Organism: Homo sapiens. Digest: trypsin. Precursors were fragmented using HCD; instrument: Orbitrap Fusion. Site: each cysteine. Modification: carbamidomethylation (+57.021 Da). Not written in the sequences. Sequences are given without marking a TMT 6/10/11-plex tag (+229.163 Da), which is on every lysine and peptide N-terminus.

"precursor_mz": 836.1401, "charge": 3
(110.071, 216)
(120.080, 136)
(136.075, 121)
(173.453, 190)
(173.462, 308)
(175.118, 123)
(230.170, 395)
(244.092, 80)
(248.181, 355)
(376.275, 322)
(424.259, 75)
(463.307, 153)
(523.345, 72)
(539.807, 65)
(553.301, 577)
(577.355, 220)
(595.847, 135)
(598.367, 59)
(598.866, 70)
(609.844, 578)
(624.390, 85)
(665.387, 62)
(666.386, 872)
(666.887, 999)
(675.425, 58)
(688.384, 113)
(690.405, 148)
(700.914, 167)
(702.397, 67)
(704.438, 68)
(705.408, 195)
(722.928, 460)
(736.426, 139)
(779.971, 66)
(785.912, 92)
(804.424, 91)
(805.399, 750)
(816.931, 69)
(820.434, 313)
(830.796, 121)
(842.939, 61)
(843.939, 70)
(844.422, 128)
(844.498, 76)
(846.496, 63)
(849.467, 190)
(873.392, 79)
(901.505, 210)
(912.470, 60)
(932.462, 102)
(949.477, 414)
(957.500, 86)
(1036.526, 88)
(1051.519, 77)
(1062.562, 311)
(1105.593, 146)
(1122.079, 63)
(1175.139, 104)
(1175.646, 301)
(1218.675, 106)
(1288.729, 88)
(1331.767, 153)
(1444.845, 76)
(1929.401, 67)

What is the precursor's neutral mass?
The value is 2505.398 Da, the product of (m/z − 1.00728) and 3.

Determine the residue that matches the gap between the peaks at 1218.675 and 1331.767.
That is a gap of 113.092, so it matches leucine or isoleucine (L/I) (residue mass 113.084).

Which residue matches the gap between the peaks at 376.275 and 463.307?
Gap 87.032: serine (S), residue mass 87.032.

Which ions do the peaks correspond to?
230.170  whole tag
244.092  internal DQ
376.275  y1
424.259  b3^2
463.307  y2
553.301  b5^2
577.355  y3
609.844  b6^2
666.386  b7^2
666.887  b7^2 isotope
688.384  y4-NH3
705.408  y4
722.928  b8^2
820.434  y5
901.505  b11^2
949.477  y6
1062.562  y7
1105.593  b5
1175.646  y8
1218.675  b6
1288.729  y9
1331.767  b7
1444.845  b8

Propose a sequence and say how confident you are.
KMEEEILLLEDQNSK
Est. probability: 0.99

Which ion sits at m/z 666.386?
Identity of m/z 666.386: b7^2 - the first 7 residues (KMEEEIL), charge 2+.

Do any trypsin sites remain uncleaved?
Count: 1. Location: after K1.

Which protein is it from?
Myosin-10 (MYH10, P35580), residues 982 to 996.

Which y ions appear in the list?
y1, y2, y3, y4, y5, y6, y7, y8 and y9.